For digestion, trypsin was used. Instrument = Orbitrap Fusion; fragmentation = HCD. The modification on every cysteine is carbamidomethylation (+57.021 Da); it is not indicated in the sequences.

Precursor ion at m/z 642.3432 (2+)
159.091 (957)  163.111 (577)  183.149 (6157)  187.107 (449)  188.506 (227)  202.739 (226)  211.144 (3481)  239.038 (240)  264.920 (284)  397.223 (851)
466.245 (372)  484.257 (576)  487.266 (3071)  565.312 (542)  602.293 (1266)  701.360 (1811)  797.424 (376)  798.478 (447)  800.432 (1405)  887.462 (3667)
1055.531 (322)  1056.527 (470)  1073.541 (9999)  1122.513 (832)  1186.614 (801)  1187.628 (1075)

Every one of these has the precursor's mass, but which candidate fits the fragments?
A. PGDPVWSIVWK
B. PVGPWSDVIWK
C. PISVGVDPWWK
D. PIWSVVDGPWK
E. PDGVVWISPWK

Option D. b and y ions matched in the spectrum: 2 for A, 1 for B, 3 for C, 11 for D and 1 for E.

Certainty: almost certain, 99%
Annotation: 487.266 [y4], 602.293 [y5], 701.360 [y6], 800.432 [y7], 887.462 [y8], 1073.541 [y9], 1186.614 [y10], 211.144 [b2], 397.223 [b3], 484.257 [b4], 797.424 [b7], 1055.531 [y9-18], 466.245 [b4-18], 565.312 [b5-18], 183.149 [a2], 187.107 [SV internal], 159.091 [imm(W)], 1187.628 [y10 13C]